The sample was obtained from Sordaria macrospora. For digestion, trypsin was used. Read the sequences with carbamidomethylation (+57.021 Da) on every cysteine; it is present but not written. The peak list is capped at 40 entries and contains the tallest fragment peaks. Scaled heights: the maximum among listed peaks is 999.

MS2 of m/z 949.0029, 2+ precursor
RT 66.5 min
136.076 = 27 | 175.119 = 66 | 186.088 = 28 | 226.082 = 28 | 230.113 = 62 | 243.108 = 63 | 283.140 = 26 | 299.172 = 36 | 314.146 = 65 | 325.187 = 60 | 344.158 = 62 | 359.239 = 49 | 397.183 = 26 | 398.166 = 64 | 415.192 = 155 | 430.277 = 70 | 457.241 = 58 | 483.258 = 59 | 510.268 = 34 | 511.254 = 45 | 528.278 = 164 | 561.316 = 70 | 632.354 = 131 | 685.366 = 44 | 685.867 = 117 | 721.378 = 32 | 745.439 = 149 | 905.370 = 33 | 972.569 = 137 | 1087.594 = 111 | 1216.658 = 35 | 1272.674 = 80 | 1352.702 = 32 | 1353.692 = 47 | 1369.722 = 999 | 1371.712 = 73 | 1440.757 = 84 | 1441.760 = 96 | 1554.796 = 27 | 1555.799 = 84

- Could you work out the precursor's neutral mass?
  1895.991 Da, which is the difference m/z − 1.00728 multiplied by 2.

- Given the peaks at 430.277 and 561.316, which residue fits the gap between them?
  The spacing of 131.039 matches methionine (M), whose residue mass is 131.040.

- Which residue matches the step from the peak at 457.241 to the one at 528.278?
  Taking the difference yields 71.037, in agreement with alanine (A), residue mass 71.037.

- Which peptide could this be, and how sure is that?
  ITQNAPGQDNILAMAAIR
Posterior probability: 99%

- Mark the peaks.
  y1: 175.119
y3: 359.239
y4: 430.277
y5: 561.316
y6: 632.354
y7: 745.439
y9: 972.569
y10: 1087.594
y12: 1272.674
y13: 1369.722
y13²⁺: 685.366
y14: 1440.757
y15: 1554.796
b4: 457.241
b5: 528.278
y13-NH3: 1352.702
b3-H2O: 325.187
b5-H2O: 510.268
b5-NH3: 511.254
internal NA: 186.088
internal TQ: 230.113
internal QN: 243.108
internal NAP: 283.140
internal QNA: 314.146
internal TQN: 344.158
internal PGQD: 398.166
internal TQNA: 415.192
y14 iso1: 1441.760

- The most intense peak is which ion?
  The ion at m/z 1369.722 is y13, corresponding to the last 13 residues (PGQDNILAMAAIR), charge 1+.